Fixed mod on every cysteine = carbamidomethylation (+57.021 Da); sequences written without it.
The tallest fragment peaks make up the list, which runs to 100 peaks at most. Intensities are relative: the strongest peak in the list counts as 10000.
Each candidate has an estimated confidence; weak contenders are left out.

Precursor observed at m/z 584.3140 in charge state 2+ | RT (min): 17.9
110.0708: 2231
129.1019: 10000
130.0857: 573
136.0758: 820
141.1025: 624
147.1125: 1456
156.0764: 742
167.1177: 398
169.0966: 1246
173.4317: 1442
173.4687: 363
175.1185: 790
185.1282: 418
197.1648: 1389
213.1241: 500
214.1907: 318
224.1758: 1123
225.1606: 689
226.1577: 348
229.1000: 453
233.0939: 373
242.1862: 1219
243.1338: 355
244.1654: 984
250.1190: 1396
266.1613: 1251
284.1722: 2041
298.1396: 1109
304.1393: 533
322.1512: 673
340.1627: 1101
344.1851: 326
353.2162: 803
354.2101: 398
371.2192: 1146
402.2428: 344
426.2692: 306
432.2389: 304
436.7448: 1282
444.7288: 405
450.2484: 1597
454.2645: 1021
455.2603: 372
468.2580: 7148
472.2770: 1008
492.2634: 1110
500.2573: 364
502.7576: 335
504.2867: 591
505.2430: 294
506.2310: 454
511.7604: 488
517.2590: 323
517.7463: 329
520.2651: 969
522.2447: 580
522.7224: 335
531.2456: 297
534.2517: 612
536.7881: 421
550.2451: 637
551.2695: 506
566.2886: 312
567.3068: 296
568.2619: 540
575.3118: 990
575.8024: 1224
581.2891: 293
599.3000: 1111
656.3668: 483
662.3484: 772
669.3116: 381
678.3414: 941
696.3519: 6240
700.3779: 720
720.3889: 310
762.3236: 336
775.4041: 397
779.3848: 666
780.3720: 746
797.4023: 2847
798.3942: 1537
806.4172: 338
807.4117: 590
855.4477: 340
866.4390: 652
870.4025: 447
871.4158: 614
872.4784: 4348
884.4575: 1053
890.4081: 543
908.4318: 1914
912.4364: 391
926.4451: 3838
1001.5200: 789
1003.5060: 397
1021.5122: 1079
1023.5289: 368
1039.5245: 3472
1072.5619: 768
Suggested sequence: KLETPMPSHK, firm, 99%
Elemental formula: C51H86N14O15S; Theoretical neutral mass: 1166.6118 Da; Intensity explained: 63%; Cleavages seen: 8 of 9; Protein: Acetate kinase (ackA, Q8RED7); Taxon: Fusobacterium nucleatum; Order not shown by the fragments: P7-S8
Peak identities: 110.0708 is imm(H), 129.1019 is y1-H2O, 130.0857 is y1-NH3, 147.1125 is y1, 214.1907 is a2, 224.1758 is b2-H2O, 225.1606 is b2-NH3, 229.1000 is internal PM, 242.1862 is b2, 243.1338 is internal LE, 266.1613 is y2-H2O, 284.1722 is y2, 304.1393 is internal PSH-H2O, 322.1512 is internal PSH, 340.1627 is y6-NH3^2, 344.1851 is internal LET, 353.2162 is b3-H2O, 450.2484 is y4-H2O, 454.2645 is b4-H2O, 468.2580 is y4, 472.2770 is b4, 511.7604 is y9-NH3^2, 520.2651 is y9^2, 550.2451 is internal PMPSH, 575.3118 is p-H2O^2, 575.8024 is p-NH3^2, 581.2891 is y5-H2O, 599.3000 is y5, 678.3414 is y6-H2O, 696.3519 is y6, 700.3779 is b6, 779.3848 is y7-H2O, 780.3720 is y7-NH3, 797.4023 is y7, 866.4390 is b8-H2O, 884.4575 is b8, 908.4318 is y8-H2O, 926.4451 is y8, 1003.5060 is b9-H2O, 1021.5122 is b9, 1039.5245 is y9

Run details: The analysed material came from Fusobacterium nucleatum subsp. nucleatum ATCC 23726. Recorded for this sample: strain: ATCC 23726. For digestion, trypsin was used. MS/MS on Orbitrap Fusion, fragmentation by HCD.